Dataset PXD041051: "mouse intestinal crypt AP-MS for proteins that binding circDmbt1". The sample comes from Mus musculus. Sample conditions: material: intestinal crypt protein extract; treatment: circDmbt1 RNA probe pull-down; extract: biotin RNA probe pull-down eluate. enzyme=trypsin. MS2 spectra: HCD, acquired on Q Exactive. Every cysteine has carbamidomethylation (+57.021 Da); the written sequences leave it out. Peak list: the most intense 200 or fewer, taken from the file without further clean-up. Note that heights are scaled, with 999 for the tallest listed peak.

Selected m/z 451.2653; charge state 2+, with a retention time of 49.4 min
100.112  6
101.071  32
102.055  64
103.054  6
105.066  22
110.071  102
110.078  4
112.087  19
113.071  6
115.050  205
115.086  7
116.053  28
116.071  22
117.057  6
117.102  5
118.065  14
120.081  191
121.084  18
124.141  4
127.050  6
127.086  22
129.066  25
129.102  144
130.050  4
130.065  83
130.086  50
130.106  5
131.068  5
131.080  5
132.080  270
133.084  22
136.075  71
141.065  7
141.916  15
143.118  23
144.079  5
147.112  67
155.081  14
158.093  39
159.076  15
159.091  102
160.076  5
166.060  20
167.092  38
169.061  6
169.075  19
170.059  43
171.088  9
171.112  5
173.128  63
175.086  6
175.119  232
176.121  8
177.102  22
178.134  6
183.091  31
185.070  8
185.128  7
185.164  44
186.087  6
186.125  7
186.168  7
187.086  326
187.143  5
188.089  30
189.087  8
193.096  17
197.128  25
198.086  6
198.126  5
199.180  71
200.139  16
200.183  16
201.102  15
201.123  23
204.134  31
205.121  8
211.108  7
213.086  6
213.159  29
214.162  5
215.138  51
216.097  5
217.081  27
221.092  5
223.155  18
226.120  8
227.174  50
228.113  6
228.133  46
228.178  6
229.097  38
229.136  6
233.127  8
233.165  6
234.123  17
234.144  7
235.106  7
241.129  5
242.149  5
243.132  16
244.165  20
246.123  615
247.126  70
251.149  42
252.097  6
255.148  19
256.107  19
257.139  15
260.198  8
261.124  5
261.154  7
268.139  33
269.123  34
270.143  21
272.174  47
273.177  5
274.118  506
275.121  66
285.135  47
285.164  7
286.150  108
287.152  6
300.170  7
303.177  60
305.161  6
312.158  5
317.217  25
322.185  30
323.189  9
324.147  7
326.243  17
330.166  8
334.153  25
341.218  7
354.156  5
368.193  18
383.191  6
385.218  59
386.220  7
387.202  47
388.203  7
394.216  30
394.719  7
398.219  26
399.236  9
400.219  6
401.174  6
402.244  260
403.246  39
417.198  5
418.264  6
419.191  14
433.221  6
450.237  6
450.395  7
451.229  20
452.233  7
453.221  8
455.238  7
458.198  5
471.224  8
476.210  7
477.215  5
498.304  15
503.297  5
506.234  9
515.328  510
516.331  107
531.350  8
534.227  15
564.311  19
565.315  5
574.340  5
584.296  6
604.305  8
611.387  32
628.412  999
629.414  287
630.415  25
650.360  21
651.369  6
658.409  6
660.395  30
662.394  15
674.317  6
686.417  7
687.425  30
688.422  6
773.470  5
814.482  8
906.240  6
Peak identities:
175.119 y1
303.177 y2
402.244 y3
515.328 y4
628.412 y5
274.118 b2
387.202 b3
158.093 y1-NH3
285.164 y2-H2O
286.150 y2-NH3
385.218 y3-NH3
498.304 y4-NH3
611.387 y5-NH3
399.236 y6-NH3++
256.107 b2-H2O
246.123 a2
185.164 int IV-CO
199.180 int LI-CO
200.139 int VQ-CO
213.159 int IV
227.174 int LI
228.133 int VQ
272.174 int WL-CO
300.170 int WL
326.243 int LIV
341.218 int IVQ
101.071 imm(Q)
112.087 imm(R-NH3)
159.091 imm(W)
176.121 y1 M+1
186.168 int IV-CO M+1
200.183 int LI-CO M+1
214.162 int IV M+1
228.178 int LI M+1
229.136 int VQ M+1
247.126 a2 M+1
273.177 int WL-CO M+1
275.121 b2 M+1
287.152 y2-NH3 M+1
386.220 y3-NH3 M+1
388.203 b3 M+1
403.246 y3 M+1
516.331 y4 M+1
629.414 y5 M+1
630.415 y5 M+2
Match: SWLIVQR
Probability correct: 0.99
PTMs: none
Monoisotopic mass: 900.5181 Da
Precursor error: -2.3 ppm
Share of listed intensity explained: 58%
Source protein: Diamine oxidase [copper-containing] (Aoc1, Q8JZQ5)
Position in protein: 199-205
Neutral mass: 900.516 Da
Order taken from the database: S1-W2